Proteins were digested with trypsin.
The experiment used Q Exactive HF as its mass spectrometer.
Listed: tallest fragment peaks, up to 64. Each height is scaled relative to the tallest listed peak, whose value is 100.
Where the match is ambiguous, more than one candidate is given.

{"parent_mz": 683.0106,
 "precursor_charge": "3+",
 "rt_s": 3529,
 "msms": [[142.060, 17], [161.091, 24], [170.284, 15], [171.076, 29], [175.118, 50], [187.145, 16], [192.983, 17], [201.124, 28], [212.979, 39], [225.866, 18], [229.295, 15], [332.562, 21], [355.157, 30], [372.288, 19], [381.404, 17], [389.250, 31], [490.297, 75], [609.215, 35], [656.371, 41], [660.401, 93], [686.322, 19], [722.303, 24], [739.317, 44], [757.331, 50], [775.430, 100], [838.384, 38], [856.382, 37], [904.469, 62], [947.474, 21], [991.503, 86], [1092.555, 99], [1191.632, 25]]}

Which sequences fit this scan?
QPESDSLVVTSEDGITTIR
Probability: 99%

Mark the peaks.
| m/z | ion |
|---|---|
| 175.118 | y1+ |
| 201.124 | SL internal |
| 355.157 | b3+ |
| 389.250 | y3+ |
| 490.297 | y4+ |
| 660.401 | y6+ |
| 739.317 | b7-H2O+ |
| 757.331 | b7+ |
| 775.430 | y7+ |
| 838.384 | b8-H2O+ |
| 904.469 | y8+ |
| 991.503 | y9+ |
| 1092.555 | y10+ |
| 1191.632 | y11+ |